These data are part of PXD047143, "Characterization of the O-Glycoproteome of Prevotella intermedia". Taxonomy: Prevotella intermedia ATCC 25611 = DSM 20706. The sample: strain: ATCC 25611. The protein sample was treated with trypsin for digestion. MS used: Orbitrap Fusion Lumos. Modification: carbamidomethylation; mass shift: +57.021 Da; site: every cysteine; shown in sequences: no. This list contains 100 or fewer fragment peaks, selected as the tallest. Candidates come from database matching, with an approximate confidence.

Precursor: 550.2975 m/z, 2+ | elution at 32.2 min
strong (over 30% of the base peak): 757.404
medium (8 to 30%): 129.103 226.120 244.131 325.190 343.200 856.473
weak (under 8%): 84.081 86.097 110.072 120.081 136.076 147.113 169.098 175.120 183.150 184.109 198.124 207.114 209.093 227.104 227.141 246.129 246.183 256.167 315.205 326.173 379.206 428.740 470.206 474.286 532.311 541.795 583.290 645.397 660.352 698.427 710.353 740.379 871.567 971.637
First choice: DKVPADWIR, probability 99%
Modifications: none; Backbone bonds with an ion: 5 of 8; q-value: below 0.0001; Neutral mass: 1098.580 Da
Annotated peaks: Imm-K-NH3 at 84.081, Imm-L/I at 86.097, PA internal at 169.098, y1 at 175.120, b2-H2O at 226.120, b2-NH3 at 227.104, b2 at 244.131, a3 at 315.205, b3-H2O at 325.190, b3-NH3 at 326.173, b3 at 343.200, y6++ at 379.206, y7++ at 428.740, PADW internal at 470.206, y3 at 474.286, PADWI internal at 583.290, y5 at 660.352, y6-NH3 at 740.379, y6 at 757.404, y7 at 856.473